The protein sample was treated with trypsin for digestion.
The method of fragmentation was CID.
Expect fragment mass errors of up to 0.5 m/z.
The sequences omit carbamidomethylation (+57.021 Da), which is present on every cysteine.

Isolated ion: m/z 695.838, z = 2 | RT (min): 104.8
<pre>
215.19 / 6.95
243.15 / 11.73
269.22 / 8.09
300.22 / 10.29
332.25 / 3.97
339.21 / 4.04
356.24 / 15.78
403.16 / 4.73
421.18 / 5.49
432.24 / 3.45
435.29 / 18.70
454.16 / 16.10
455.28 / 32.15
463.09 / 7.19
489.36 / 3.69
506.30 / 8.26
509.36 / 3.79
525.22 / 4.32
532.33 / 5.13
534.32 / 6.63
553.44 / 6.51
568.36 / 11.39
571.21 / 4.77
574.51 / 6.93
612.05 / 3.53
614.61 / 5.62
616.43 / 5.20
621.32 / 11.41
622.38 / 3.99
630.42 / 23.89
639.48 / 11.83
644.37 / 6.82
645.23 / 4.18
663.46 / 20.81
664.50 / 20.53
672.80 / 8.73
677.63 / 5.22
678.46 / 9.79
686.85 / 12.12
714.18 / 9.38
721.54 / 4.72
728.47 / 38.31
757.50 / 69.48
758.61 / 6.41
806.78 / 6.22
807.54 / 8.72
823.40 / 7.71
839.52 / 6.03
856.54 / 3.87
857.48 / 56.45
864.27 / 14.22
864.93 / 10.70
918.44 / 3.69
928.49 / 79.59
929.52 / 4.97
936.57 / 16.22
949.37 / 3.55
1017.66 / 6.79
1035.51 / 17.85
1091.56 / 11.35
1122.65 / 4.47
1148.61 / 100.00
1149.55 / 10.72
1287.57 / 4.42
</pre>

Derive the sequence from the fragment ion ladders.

With a charge of 2+, the precursor at m/z 695.838 amounts to 1389.661 Da as a neutral molecule.

y series read C-terminus first; origin at water plus a proton (19.018):
y2 269.22: +250.20 = a gap that could be H + L/I, or S + Y
y3 356.24: +87.02 = S
y4 455.28: +99.04 = V
y5 568.36: +113.08 = L/I
y6 728.47: +160.11 = C(+57.02)
y7 857.48: +129.01 = E
y8 928.49: +71.01 = A
y9 1091.56: +163.07 = Y
y10 1148.61: +57.05 = G
Step from the final y ion to the whole peptide (MH+): 242.06 = a gap that could be E + L/I, or K/Q + N

b series, N-terminal end first, starting from the mass of a proton (1.007):
b2 243.15: +242.14 = a gap that could be E + L/I, or K/Q + N
b3 300.22: +57.07 = G
b5 534.32: +234.10 = a gap that could be A + Y, or F + S, or H + P, or M(+15.99) + S
b6 663.46: +129.14 = E
b7 823.40: +159.94 = C(+57.02)
b8 936.57: +113.17 = L/I
b9 1035.51: +98.94 = V
b10 1122.65: +87.14 = S
How far from the last b ion to MH+ minus water? 250.01 = a gap that could be H + L/I, or S + Y

Partial sequence: <242.14>GYAECLVS<250.20>. Any L could be I.

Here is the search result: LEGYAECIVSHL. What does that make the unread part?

242.14 Da is LE, whose residues add up to 242.127.
250.20 Da is HL, whose residues add up to 250.143.
Calculated mass 1389.660 Da; observed 1389.661 Da.

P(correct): 99%
Labelled peaks: [(269.22, "y2 +HL"), (356.24, "y3 +S"), (455.28, "y4 +V"), (568.36, "y5 +I"), (728.47, "y6 +C"), (857.48, "y7 +E"), (928.49, "y8 +A"), (1091.56, "y9 +Y"), (1148.61, "y10 +G"), (639.48, "y11^2+ +E"), (243.15, "b2 +LE"), (300.22, "b3 +G"), (534.32, "b5 +YA"), (663.46, "b6 +E"), (823.40, "b7 +C"), (936.57, "b8 +I"), (1035.51, "b9 +V"), (1122.65, "b10 +S"), (339.21, "y3-17"), (839.52, "y7-18"), (918.44, "b8-18"), (1017.66, "b9-18"), (215.19, "a2"), (435.29, "a4"), (506.30, "a5"), (630.42, "b11^2+ or y11-18^2+"), (686.85, "prec-18^2+"), (929.52, "y8 isotope"), (1149.55, "y10 isotope")]